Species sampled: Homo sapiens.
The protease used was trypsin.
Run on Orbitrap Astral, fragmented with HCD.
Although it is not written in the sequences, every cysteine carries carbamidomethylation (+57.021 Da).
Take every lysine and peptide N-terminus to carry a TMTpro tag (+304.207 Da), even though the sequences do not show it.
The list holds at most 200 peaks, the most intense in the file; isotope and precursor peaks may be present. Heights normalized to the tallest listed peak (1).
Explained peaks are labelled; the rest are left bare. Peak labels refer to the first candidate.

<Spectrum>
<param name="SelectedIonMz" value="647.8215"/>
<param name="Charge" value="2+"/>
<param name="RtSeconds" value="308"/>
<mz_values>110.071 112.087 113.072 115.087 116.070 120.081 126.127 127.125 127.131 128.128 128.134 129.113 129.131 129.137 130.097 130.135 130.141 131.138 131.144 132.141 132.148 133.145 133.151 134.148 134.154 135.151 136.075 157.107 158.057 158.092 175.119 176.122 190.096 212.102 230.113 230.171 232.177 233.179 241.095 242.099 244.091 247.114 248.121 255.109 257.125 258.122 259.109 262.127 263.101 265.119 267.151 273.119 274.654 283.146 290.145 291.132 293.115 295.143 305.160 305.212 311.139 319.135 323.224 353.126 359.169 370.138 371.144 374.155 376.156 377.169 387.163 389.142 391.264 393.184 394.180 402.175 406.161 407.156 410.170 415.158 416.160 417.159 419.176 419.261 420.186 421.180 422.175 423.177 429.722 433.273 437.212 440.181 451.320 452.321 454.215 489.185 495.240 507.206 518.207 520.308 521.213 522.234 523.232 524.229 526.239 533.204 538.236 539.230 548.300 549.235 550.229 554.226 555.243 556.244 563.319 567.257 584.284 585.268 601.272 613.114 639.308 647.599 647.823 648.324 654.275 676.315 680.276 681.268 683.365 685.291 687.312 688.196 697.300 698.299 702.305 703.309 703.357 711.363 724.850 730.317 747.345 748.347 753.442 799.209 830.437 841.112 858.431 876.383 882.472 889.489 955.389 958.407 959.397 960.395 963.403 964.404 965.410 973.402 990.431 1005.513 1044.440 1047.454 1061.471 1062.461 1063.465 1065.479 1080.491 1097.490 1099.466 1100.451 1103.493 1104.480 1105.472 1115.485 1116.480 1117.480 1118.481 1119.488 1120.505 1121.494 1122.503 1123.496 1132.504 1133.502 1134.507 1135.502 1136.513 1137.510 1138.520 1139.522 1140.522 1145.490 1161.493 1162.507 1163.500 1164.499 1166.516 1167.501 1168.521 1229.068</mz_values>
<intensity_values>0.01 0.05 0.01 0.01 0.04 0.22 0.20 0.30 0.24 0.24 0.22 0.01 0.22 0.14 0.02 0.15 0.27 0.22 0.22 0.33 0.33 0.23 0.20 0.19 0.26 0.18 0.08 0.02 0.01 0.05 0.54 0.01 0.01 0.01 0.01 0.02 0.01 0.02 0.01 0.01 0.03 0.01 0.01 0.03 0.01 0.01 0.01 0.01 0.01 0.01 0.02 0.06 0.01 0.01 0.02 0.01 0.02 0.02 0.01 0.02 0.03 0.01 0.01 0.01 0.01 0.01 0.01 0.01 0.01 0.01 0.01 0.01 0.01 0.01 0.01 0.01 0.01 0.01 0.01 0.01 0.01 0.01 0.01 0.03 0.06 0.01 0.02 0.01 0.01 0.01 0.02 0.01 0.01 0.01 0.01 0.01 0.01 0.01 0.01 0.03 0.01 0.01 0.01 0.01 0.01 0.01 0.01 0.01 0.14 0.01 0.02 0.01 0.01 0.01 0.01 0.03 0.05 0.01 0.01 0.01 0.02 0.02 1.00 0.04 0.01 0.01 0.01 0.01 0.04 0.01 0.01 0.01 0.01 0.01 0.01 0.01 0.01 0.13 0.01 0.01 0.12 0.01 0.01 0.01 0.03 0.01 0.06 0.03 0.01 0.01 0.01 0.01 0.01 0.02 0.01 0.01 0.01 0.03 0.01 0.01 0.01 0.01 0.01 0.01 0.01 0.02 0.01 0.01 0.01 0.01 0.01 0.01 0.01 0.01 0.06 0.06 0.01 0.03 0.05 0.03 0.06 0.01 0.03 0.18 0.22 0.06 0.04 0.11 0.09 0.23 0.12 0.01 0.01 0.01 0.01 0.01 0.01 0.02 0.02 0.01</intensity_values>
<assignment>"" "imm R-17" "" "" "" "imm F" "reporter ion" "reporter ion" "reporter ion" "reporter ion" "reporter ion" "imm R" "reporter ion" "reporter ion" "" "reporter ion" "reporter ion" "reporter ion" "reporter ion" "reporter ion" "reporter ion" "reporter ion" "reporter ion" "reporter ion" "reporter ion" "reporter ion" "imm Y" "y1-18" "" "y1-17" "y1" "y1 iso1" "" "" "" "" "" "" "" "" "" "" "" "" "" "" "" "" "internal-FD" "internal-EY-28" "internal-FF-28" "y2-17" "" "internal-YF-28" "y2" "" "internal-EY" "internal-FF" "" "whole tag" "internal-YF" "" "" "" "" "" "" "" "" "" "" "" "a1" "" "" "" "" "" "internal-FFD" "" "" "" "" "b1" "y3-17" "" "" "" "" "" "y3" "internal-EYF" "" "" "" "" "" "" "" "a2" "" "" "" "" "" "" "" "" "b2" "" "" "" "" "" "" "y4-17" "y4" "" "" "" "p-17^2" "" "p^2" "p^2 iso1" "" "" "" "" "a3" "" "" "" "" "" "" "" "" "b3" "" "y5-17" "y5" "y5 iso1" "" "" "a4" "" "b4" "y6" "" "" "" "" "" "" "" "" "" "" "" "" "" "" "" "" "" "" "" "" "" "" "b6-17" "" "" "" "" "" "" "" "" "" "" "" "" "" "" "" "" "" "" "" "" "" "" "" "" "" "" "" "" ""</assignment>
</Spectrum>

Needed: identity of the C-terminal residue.
Arginine, R.

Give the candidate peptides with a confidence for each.
- NEYFFDR (prob. 0.99)

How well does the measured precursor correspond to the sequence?
By calculation the m/z is 647.8230, which means an error of -2.3 ppm.

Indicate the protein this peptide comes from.
Potassium voltage-gated channel subfamily A member 10 (KCNA10, Q16322), residues 127 to 133; the same sequence is also encoded elsewhere (other genes: 10).